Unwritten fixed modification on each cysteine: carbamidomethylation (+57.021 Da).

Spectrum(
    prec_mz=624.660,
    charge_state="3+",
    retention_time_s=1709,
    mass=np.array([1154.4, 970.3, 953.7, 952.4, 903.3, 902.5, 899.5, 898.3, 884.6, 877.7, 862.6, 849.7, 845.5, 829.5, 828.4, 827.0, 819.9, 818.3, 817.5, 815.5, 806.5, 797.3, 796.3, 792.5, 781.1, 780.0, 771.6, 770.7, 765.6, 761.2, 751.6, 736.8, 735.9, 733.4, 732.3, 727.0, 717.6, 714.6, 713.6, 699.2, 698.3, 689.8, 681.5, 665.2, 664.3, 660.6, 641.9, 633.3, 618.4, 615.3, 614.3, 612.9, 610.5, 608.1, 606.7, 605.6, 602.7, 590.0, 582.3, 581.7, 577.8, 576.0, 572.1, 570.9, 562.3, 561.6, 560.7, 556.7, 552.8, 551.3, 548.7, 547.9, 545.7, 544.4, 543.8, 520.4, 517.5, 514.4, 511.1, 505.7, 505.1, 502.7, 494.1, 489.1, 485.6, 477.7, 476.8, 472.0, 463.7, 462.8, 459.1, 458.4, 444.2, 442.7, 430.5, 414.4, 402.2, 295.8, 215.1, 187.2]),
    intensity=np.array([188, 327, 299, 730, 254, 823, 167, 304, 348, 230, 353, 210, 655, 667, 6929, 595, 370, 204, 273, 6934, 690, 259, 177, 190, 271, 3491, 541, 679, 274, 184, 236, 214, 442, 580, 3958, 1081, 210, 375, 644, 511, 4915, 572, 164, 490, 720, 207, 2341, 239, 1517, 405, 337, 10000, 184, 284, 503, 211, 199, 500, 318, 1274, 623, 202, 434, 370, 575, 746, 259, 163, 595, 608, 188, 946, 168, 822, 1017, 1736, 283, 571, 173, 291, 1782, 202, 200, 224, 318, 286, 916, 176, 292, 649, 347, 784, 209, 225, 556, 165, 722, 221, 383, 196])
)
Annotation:
402.2: y3 +NLR
618.4: y5 +TD
732.3: y6 +N
845.5: y7 +I
902.5: y8 +G
577.8: y10^2 +DH
641.9: y11^2 +K
698.3: y12^2 +L
780.0: y13^2 +Y
815.5: y14^2 +A
544.4: y14^3
581.7: y15^3 +L
828.4: y7-NH3
476.8: b8-H2O^2
505.1: b9-H2O^2
727.0: b13-H2O^2
215.1: a2
520.4: y9^2 or y13^3
733.4: y6+i
829.5: y7-NH3+i
903.3: y8+i
Proposed sequence: ELAYLKDHGINTDNLR
Estimated confidence: confident, 99%
Elemental formula: C81H130N24O27
Monoisotopic mass: 1870.9537 Da
Intensity explained: 52%
Bonds covered: 11 of 15
Protein match: Adenylosuccinate synthetase (purA, A0A2T5IIK4)
Location: 82-97
Organism: Trichococcus patagoniensis
Measured neutral mass: 1870.958 Da
Residues the ladder does not order: D7-H8, T12-D13, N14-R16

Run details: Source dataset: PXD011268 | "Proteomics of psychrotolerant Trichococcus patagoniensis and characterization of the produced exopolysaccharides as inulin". Sample organism: Trichococcus patagoniensis. Conditions of this sample: strain: DSM 18806T; material: cells; treatment: growth at 30 °C; extract: French press lysate, in-gel tryptic digest; fraction: gel slice c. Digestion enzyme: trypsin. MS2 spectra: CID, acquired on LTQ Orbitrap. Low-resolution MS/MS; allow 0.5 m/z on fragment masses.